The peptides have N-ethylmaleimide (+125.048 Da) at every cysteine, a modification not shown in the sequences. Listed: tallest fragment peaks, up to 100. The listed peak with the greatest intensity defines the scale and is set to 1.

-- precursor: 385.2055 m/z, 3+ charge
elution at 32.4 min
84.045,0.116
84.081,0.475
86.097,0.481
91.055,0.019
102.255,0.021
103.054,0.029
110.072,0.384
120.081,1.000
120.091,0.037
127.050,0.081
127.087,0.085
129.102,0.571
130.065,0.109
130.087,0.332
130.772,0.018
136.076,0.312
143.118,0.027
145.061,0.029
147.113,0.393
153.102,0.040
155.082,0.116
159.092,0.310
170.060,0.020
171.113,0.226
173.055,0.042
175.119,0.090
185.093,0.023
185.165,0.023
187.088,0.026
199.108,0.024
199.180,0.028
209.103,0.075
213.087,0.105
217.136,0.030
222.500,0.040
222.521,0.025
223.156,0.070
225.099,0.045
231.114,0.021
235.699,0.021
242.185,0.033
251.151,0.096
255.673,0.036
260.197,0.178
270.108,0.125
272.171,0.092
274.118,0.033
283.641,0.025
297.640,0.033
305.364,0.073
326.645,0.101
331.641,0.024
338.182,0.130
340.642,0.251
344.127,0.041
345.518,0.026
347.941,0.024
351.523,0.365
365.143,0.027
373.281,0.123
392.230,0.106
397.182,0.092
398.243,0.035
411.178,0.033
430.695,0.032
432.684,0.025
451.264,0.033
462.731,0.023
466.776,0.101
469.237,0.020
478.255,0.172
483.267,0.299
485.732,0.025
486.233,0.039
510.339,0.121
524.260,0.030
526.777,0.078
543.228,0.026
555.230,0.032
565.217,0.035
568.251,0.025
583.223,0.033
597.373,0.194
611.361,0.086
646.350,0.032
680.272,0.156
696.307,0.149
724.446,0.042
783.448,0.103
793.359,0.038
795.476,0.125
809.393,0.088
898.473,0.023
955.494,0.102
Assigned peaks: [(147.11, "y_1"), (260.20, "y_2"), (373.28, "y_3"), (510.34, "y_4"), (255.67, "y_4++"), (597.37, "y_5"), (783.45, "y_6"), (392.23, "y_6++"), (898.47, "y_7"), (955.49, "y_8"), (478.26, "y_8++"), (526.78, "y_9++"), (351.52, "y_9+++"), (199.11, "b_2"), (129.10, "y_1-H2O"), (130.09, "y_1-NH3"), (242.19, "y_2-H2O"), (171.11, "a_2"), (270.11, "PGD internal"), (338.18, "SHI internal"), (411.18, "WSH internal"), (451.26, "SHII internal"), (524.26, "WSHI internal"), (84.08, "imm(K-NH3)"), (86.10, "imm(L/I)"), (110.07, "imm(H)"), (159.09, "imm(W)")]
Call: TPGDWSHIIK
Probability correct: 0.99
Alternatives: none in contention
Mods: none
Formula: C53H80N14O15
Monoisotopic mass: 1152.5928 Da
Error: +1.7 ppm
Bond coverage: 9 of 9
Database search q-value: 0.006
Precursor neutral mass: 1152.595 Da
Specificity: one end was not made by the enzyme

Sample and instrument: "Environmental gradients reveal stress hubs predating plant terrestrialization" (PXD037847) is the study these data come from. Sample details: organism: Mesotaenium endlicherianum; medium: Woods Hole medium; time: 23 days growth; setting: 22 °C, 70-80 µmol photons m-2 s-1. Digestion enzyme: trypsin. Instrument = Q Exactive HF; fragmentation = HCD.